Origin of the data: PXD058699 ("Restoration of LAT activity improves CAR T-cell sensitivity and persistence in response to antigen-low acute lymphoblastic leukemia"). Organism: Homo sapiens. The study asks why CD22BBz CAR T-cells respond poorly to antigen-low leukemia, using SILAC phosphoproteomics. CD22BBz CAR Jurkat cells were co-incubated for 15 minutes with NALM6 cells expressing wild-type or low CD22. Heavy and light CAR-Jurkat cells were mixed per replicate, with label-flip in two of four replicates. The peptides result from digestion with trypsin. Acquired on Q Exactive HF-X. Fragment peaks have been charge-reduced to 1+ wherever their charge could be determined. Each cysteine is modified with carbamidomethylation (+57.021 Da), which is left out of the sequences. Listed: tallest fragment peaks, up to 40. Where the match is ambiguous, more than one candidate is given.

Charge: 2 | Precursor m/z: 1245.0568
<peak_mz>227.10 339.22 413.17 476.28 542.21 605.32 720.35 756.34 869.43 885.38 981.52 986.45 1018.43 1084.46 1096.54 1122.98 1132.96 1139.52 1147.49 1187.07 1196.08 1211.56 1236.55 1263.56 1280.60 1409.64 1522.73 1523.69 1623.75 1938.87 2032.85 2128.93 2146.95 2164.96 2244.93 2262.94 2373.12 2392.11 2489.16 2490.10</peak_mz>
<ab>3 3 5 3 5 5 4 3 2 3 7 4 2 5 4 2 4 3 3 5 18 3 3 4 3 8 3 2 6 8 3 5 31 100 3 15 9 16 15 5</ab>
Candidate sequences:
1. LLPEGEETLES[Phospho]DDEK[Label:2H(4)]DEHTSK[Label:2H(4)] 0.99
Mods: phosphorylation on S11, a SILAC label on K15 and a SILAC label on K21
Precursor mass error: +0.4 ppm
Share of listed intensity explained: 65%
Cleavages seen: 9 of 20
From protein: UPF0690 protein C1orf52 (C1orf52, Q8N6N3)
Organism: Homo sapiens
Neutral mass: 2488.099 Da
Peaks accounted for: 227.10 internal PE | 339.22 y3 | 413.17 internal PEGE | 476.28 y4 | 542.21 internal PEGEE | 605.32 y5 | 720.35 y6 | 869.43 b8 | 885.38 b15 2+ | 981.52 y8 | 1096.54 y9 | 1122.98 y19-H2O 2+ | 1139.52 y20-H3PO4 2+ | 1196.08 prec-H3PO4 2+ | 1211.56 y10 | 1236.55 prec-NH3 2+ | 1280.60 y11-H3PO4 | 1409.64 y12-H3PO4 | 1522.73 y13-H3PO4 | 1623.75 y14-H3PO4 | 1938.87 y17-H3PO4 | 2164.96 y19-H3PO4 | 2244.93 y19-H2O | 2262.94 y19